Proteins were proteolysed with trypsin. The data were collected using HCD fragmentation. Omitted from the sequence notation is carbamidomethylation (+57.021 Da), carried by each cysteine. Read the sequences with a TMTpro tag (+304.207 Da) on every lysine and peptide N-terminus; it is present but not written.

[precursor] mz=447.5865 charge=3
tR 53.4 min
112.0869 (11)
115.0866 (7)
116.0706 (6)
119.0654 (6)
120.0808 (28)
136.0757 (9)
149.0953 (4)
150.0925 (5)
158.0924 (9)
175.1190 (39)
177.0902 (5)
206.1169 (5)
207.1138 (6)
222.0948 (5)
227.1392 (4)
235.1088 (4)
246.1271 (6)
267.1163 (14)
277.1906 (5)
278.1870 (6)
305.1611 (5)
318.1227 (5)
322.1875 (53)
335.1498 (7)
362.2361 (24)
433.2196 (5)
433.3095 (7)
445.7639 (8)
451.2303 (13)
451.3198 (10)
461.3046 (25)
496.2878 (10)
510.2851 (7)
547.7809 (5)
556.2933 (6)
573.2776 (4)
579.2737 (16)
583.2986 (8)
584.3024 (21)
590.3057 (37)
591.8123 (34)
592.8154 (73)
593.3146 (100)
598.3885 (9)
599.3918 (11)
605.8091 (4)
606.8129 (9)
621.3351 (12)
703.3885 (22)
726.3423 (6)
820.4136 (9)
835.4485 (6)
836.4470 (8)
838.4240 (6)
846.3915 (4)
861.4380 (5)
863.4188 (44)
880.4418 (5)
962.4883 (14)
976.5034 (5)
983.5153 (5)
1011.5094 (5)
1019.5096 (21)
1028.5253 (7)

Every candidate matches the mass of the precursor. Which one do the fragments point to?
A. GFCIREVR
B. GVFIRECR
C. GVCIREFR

Result: C, GVCIREFR.

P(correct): 0.99
Ion assignments: 322.1875 [y2]; 863.4188 [y6-NH3]; 175.1190 [y1]; 590.3057 [y4-NH3]; 120.0808 [imm. F]; 461.3046 [b2]; 362.2361 [b1]; 703.3885 [y5-NH3]; 962.4883 [y7-NH3]; 451.2303 [y3]; 621.3351 [b3]; 112.0869 [imm. R-NH3]; 158.0924 [y1-NH3]; 445.7639 [b5++]; 510.2851 [b6++]; 433.3095 [a2]; 305.1611 [y2-NH3]; 880.4418 [y6]; 433.2196 [y3-H2O]